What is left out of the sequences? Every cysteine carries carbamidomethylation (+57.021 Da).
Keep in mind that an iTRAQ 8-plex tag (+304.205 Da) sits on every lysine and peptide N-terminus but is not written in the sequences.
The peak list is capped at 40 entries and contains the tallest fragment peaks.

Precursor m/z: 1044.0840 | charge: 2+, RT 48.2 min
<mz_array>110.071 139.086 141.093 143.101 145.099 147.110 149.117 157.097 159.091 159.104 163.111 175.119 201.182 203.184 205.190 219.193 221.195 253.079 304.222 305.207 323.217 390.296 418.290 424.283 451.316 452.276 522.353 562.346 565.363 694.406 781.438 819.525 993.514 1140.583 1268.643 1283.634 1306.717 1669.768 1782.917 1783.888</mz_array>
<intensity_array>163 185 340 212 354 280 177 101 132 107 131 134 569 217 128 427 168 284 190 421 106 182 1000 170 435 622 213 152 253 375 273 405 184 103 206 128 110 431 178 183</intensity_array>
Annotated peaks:
| m/z | ion |
|---|---|
| 451.316 | y1 |
| 522.353 | y2 |
| 819.525 | y5 |
| 1306.717 | y9 |
| 452.276 | b1 |
| 565.363 | b2 |
| 694.406 | b3 |
| 781.438 | b4 |
| 993.514 | b6 |
| 1140.583 | b7 |
| 1268.643 | b8 |
| 424.283 | a1 |
Putative peptide: FLESPDFQPSIAK, 0.99
PTMs: only the fixed ones
Formula: C83[13C]14H151N21[15N]2O27
Theoretical neutral mass: 2086.1560 Da
Precursor mass error: -1.2 ppm
Backbone bonds with an ion: 9 of 12
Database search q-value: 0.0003
Protein: Serine/threonine protein phosphatase 2A regulatory subunit (C7M84_003906, A0A3R7P7A1)
Protein positions: 151-163
Taxon: Penaeus vannamei
Measured neutral mass: 2086.153 Da

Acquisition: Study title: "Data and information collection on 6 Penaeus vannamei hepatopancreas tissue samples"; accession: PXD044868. Sample species: Penaeus vannamei. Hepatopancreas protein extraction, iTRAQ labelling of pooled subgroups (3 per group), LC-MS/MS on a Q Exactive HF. For digestion, trypsin was used. The instrument used was Q Exactive HF.